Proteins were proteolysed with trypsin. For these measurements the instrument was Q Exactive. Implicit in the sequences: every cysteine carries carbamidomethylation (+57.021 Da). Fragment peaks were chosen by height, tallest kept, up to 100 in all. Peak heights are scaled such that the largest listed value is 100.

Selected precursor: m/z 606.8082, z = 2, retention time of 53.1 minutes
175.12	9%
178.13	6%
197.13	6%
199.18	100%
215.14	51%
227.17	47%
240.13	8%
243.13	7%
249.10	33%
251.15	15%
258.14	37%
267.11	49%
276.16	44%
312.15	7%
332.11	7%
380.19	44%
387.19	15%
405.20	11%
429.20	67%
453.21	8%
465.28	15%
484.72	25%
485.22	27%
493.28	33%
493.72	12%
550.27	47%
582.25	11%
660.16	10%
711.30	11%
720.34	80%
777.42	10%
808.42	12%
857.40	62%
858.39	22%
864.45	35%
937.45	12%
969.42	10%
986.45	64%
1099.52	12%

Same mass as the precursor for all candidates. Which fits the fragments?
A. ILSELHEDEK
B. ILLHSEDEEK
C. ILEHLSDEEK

Answer C: ILEHLSDEEK. Matches (b and y ions) = 7 for A, 9 for B and 13 for C.

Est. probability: 99%
What each peak is:
a2: 199.18
int. LE-28: 215.14
b2: 227.17
int. LE: 243.13
int. EH-18: 249.10
int. HL: 251.15
y2-18: 258.14
int. EH: 267.11
y2: 276.16
int. SDE: 332.11
int. LEH: 380.19
y3-18: 387.19
y3: 405.20
y7^2: 429.20
int. HLSD: 453.21
a4: 465.28
y8-18^2: 484.72
y8-18^2+i: 485.22
b4: 493.28
y8^2: 493.72
y9^2: 550.27
y6: 720.34
b7: 808.42
y7: 857.40
b8: 937.45
y8-17: 969.42
y8: 986.45
y9: 1099.52